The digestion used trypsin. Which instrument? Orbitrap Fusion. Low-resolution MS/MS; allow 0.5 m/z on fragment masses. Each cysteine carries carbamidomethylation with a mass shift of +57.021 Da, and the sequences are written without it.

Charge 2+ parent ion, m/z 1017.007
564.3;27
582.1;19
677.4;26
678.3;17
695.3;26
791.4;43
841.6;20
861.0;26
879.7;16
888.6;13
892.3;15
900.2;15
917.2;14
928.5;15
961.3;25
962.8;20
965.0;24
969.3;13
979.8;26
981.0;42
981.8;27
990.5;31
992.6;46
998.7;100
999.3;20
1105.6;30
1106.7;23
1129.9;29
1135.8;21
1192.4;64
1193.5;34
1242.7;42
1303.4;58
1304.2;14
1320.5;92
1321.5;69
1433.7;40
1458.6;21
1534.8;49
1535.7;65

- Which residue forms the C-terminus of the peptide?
  K (lysine).

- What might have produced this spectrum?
  EQQITIQSSGGLSEADIEK
ID confidence: 99%

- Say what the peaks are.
  582.1: b5-H2O; 695.3: b6-H2O; 791.4: y7; 841.6: b7; 888.6: y17(2+); 928.5: b8; 961.3: y9; 1105.6: y11; 1106.7: y11 M+1; 1192.4: y12; 1193.5: y12 M+1; 1242.7: b12; 1320.5: y13; 1321.5: y13 M+1; 1433.7: y14; 1458.6: b14; 1534.8: y15